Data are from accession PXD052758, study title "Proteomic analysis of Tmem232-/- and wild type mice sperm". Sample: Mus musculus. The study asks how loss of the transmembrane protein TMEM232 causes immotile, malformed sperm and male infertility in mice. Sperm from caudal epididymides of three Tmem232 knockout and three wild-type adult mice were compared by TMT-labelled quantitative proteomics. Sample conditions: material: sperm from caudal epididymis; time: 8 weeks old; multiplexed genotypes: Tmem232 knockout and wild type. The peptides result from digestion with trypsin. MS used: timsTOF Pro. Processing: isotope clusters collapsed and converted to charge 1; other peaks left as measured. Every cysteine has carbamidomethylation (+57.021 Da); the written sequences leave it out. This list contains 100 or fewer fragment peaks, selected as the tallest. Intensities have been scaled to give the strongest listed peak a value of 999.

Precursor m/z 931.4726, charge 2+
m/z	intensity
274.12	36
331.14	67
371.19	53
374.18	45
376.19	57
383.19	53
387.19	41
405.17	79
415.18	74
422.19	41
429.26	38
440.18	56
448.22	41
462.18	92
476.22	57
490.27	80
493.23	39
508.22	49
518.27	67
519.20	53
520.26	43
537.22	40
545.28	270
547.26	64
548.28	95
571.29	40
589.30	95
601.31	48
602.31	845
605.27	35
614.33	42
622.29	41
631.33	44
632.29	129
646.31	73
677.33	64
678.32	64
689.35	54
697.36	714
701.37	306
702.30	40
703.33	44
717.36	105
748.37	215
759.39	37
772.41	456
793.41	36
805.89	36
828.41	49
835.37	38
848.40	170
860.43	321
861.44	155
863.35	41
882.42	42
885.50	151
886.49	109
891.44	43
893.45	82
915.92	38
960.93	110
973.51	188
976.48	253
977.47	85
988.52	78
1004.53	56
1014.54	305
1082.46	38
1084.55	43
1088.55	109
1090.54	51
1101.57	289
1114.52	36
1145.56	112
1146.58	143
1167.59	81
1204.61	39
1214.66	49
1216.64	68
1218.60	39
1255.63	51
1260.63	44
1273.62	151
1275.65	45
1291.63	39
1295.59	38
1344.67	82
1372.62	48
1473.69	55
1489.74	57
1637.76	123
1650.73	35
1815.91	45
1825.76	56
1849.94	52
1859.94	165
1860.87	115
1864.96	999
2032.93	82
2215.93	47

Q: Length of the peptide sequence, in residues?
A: Number of residues: 17.

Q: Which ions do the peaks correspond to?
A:
y4: 545.28
y5: 602.31
y6: 701.37
y7: 772.41
y8: 885.50
y9: 1014.54
y10: 1145.56
y11: 1273.62
y12: 1344.67
b4: 371.19
b5: 518.27
b6: 589.30
b7: 717.36
b8: 848.40
b10: 1090.54
b12: 1260.63
y11-H2O: 1255.63
b6-H2O: 571.29
a5: 490.27
internal AQM: 331.14

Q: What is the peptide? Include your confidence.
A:
#1 LAADFAQMELAVGPLCR	0.99

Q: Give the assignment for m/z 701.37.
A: The peak at m/z 701.37 is y6: the last 6 residues (VGPLCR), charge 1+.

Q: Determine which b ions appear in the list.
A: b4, b5, b6, b7, b8, b10 and b12.

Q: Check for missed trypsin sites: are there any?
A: Count: 0.